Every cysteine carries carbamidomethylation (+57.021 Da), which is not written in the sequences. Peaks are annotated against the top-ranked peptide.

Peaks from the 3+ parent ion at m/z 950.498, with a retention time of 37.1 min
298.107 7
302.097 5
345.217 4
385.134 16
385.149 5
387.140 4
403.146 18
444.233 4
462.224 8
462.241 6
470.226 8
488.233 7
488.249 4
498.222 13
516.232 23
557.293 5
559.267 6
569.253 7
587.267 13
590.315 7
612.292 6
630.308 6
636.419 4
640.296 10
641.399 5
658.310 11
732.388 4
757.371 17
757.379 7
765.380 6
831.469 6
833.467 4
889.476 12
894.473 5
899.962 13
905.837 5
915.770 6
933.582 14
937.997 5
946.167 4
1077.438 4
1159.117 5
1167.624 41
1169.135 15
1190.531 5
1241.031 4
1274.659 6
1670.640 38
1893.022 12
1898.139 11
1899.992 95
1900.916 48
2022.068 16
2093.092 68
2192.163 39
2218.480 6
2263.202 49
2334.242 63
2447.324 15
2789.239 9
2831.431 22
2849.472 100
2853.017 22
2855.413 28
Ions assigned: 298.107 b3-H2O | 385.134 b4-H2O | 403.146 b4 | 462.224 y4 | 488.233 a5 | 498.222 b5-H2O | 516.232 b5 | 569.253 b6-H2O | 587.267 b6 | 590.315 y5 | 630.308 a7 | 640.296 b7-H2O | 658.310 b7 | 757.371 b8 | 831.469 y7 | 937.997 y16-H2O²⁺ | 1159.117 y21-NH3²⁺ | 1167.624 y21²⁺ | 1893.022 y16 | 2022.068 y17 | 2093.092 y18 | 2192.163 y19 | 2263.202 y20 | 2334.242 y21 | 2447.324 y22 | 2849.472 parent
Candidate peptides: {"EADSIAAVAELQQHIAELEIQKEEGK": "90%"}
Monoisotopic mass: 2848.4454 Da
Backbone bonds with an ion: 10 of 25
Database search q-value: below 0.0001
From protein: Ecotropic viral integration site 5 protein (Evi5, P97366)
Location: 654-679
Measured neutral mass: 2848.472 Da

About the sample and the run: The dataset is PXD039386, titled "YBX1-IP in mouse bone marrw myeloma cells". This one is from Mus musculus. Proteolysis: trypsin. Spectra were acquired by CID fragmentation; the instrument was Q Exactive HF.